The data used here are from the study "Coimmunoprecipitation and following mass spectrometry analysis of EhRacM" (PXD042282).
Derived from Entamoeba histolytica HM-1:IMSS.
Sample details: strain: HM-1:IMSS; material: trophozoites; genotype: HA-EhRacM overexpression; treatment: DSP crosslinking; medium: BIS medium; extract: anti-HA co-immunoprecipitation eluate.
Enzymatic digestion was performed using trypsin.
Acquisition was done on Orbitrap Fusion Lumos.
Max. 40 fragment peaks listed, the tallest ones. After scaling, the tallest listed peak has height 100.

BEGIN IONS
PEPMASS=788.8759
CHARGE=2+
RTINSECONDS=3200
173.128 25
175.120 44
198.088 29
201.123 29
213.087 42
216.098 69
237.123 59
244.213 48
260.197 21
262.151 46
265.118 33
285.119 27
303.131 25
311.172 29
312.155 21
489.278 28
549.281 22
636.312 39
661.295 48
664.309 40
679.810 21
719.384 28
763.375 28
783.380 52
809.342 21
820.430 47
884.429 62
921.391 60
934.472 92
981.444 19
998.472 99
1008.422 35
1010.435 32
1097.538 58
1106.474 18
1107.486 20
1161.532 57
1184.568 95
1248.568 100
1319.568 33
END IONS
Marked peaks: [(175.120, "y1 +R"), (262.151, "y2 +S"), (489.278, "y4 +NL"), (636.312, "y5 +M(+15.99)"), (783.380, "y6 +F"), (884.429, "y7 +T"), (998.472, "y8 +N"), (1161.532, "y9 +Y"), (1248.568, "y10 +S"), (201.123, "b2 +IS"), (719.384, "y6-CH4SO"), (820.430, "y7-CH4SO"), (934.472, "y8-CH4SO"), (981.444, "y8-NH3"), (1097.538, "y9-CH4SO"), (1184.568, "y10-CH4SO"), (679.810, "y11-H2O(2+)"), (311.172, "b3-H2O"), (312.155, "b3-NH3"), (173.128, "a2"), (285.119, "internal-SQS-H2O"), (303.131, "internal-SQS")]
Leading candidate: ISQSYNTFM(+15.99)NLSR
Estimated confidence: confident
Molecular formula: C67H105N19O23S
Share of listed intensity explained: 61%
Bonds covered: 10 of 12
Protein match: Uncharacterized protein (EHI_182570, C4LV38)
Residues: 289-301
Precursor neutral mass: 1575.737 Da
Probably co-isolated: VGTPDVSC(+57.02)VDLTC(+57.02)R [z=2] - y4 549.281, y5 664.309, y6 763.375, y8 1010.435